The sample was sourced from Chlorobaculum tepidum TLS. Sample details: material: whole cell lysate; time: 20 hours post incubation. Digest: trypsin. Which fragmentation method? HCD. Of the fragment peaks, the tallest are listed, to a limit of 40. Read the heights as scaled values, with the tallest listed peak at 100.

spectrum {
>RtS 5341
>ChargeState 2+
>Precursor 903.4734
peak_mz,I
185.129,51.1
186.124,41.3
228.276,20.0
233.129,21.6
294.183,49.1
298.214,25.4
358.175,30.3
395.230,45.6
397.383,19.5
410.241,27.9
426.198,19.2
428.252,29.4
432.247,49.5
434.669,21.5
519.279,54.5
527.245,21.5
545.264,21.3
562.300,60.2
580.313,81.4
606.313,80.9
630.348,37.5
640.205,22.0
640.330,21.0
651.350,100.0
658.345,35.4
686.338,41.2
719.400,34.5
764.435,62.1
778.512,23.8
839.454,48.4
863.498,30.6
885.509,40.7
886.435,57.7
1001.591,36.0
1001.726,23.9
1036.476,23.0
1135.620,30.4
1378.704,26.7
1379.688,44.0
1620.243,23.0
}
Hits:
1. EGKLDQNSAVLAGQTFK (high, 99%)
Share of listed intensity explained: 37%
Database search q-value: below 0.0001
From protein: Phosphate acyltransferase (plsX, Q8KAP3)
Species: Chlorobaculum tepidum
Order not shown by the fragments: E1-L4, D5-Q6, N7-A9, G13-Q14, F16-K17
Peak identities:
294.18: y(2)
395.23: y(3)
580.31: y(5)
651.35: y(6)
764.44: y(7)
863.50: y(8)
1135.62: y(11)
1378.70: y(13)
428.25: b(4)
562.30: y(5)-H2O
410.24: b(4)-H2O
358.18: int(AGQT)